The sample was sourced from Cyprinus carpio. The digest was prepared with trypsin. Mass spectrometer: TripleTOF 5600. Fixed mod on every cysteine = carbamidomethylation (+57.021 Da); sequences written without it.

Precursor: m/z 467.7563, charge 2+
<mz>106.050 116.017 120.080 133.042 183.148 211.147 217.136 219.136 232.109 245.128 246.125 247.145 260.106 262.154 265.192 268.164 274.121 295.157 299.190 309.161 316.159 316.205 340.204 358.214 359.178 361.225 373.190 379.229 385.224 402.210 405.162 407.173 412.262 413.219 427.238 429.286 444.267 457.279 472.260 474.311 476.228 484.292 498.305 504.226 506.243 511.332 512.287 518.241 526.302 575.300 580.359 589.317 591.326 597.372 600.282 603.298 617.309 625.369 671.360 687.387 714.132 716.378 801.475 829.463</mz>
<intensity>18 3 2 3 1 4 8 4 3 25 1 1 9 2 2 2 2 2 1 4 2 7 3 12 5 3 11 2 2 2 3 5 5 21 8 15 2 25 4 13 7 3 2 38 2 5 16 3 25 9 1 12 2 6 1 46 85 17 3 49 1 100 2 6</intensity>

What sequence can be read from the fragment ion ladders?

The precursor ion (m/z 467.7563, charge 2+) has a neutral mass of 933.498 Da.

Beginning at a proton (1.007), read the b ions from the N-terminus:
b2 211.147: +210.140 = a gap that fits L/I + P (order open)
b3 358.214: +147.067 = F
b4 457.279: +99.065 = V
b5 617.309: +160.030 = C(+57.02)
b6 716.378: +99.069 = V
b7 829.463: +113.085 = L/I
Interval from the last b ion to the full peptide (MH+ less H2O): 87.03 = S

So far the sequence reads [gap 210.140]FVCVLS, with masses in place of the unread parts. L = Leu or Ile.

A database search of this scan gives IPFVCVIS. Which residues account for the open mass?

IP accounts for the 210.140 gap (calc. 210.137).
Whole peptide: calculated 933.499 Da, measured 933.498.

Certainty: high
Peak annotations: {"y1": 106.050, "imm F": 120.080, "imm C(cam)": 133.042, "a2": 183.148, "b2": 211.147, "y2": 219.136, "b3-H2O": 340.204, "b3": 358.214, "internal VCV": 359.178, "internal CVI": 373.190, "internal FVC": 407.173, "a4": 429.286, "b4": 457.279, "internal VCVI": 472.260, "internal PFVC": 504.226, "internal FVCV": 506.243, "a5": 589.317, "internal PFVCV": 603.298, "b5": 617.309, "b6": 716.378, "a7": 801.475, "b7": 829.463}